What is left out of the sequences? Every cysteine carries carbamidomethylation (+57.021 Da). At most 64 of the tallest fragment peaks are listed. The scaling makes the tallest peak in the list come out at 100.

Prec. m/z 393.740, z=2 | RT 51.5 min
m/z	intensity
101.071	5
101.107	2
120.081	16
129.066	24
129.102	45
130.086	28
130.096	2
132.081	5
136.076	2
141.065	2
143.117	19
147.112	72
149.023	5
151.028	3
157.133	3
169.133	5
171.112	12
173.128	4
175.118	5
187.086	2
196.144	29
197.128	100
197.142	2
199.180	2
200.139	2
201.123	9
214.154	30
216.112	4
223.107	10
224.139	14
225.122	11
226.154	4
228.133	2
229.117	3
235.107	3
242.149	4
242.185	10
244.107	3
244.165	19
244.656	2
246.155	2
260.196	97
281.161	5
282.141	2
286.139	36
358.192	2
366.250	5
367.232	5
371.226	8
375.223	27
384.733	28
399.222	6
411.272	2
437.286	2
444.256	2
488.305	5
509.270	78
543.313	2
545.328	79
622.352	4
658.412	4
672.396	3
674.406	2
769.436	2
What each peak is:
  147.11 y1
  260.20 y2
  375.22 y3
  488.31 y4
  244.66 y4^2+
  545.33 y5
  658.41 y6
  242.15 b2
  129.10 y1-H2O
  130.09 y1-NH3
  242.19 y2-H2O
  358.19 y3-NH3
  224.14 b2-H2O
  225.12 b2-NH3
  281.16 b3-H2O
  282.14 b3-NH3
  509.27 b5-H2O
  622.35 b6-H2O
  101.07 a1
  214.15 a2
  384.73 p-H2O^2+
  143.12 int IG-CO
  171.11 int IG
  201.12 int LD-CO
  229.12 int LD
  286.14 int GLD
  399.22 int IGLD
  101.11 K immonium
Sequence: QIGLDIK
Match confidence: confident, 99%
Chemical formula: C35H63N9O11; Explained intensity: 69%; Cleavages seen: 6 of 6; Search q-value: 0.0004; Protein: N-acyl-aliphatic-L-amino acid amidohydrolase (AXG93_2175s1230, A0A176W631); Organism: Marchantia polymorpha; Measured neutral mass: 785.465 Da

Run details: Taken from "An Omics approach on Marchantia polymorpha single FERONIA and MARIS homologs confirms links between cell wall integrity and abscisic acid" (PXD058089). Organism: Marchantia polymorpha. The sample: run type: fraction series; material: thallus with rhizoids; pooled conditions: Tak-1, Tak-2, Mpfer-1, Mpmri-1; extract: strong cation exchange fractionation; fraction: SCX fraction 5. The protein sample was treated with trypsin for digestion. Measured on Q Exactive Plus (HCD).